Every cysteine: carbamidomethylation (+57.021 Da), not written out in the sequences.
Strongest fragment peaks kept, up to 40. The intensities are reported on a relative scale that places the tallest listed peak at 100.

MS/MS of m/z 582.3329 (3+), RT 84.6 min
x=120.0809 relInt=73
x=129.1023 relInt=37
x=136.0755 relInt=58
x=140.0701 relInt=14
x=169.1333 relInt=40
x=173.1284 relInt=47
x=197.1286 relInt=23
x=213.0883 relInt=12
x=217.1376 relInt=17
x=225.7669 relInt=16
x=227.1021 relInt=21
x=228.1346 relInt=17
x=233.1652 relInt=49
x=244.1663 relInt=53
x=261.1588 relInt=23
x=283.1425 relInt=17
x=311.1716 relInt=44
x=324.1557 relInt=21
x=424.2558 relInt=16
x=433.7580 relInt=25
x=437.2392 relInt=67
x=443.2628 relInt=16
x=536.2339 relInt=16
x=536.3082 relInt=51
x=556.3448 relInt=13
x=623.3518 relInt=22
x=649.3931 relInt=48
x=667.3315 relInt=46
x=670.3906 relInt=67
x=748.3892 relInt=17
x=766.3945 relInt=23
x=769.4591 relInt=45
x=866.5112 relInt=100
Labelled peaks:
- 244.1663: y2 +PK
- 443.2628: y4 +QA
- 556.3448: y5 +I
- 670.3906: y6 +N
- 769.4591: y7 +V
- 866.5112: y8 +P
- 433.7580: y8²⁺
- 667.3315: b6
- 766.3945: b7 +V
- 129.1023: y1-H2O
- 213.0883: b2-H2O
- 536.2339: b5-H2O
- 748.3892: b7-H2O
- 311.1716: int PVN
- 324.1557: int PPE
- 424.2558: int LPVN
- 437.2392: int PPEL
- 536.3082: int PPELV
- 623.3518: int PVNIQA
- 649.3931: int PPELVL
Candidate sequences:
- ETPPELVLPVNIQAPK | 99%
Elemental formula: C80H133N19O24 | Calculated monoisotopic mass: 1743.9771 Da | Intensity explained: 64% | Bond coverage: 8 of 15 | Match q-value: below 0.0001 | Precursor neutral mass: 1743.977 Da | Stretches of unproven order: E1-L6, Q13-A14, P15-K16

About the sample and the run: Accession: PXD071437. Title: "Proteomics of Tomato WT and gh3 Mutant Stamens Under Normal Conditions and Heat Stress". Species sampled: Solanum lycopersicum. Conditions of this sample: strain: Micro-Tom; material: stamens from 10 mm floral buds. Peptides were generated by digestion with trypsin. Spectra from Q Exactive.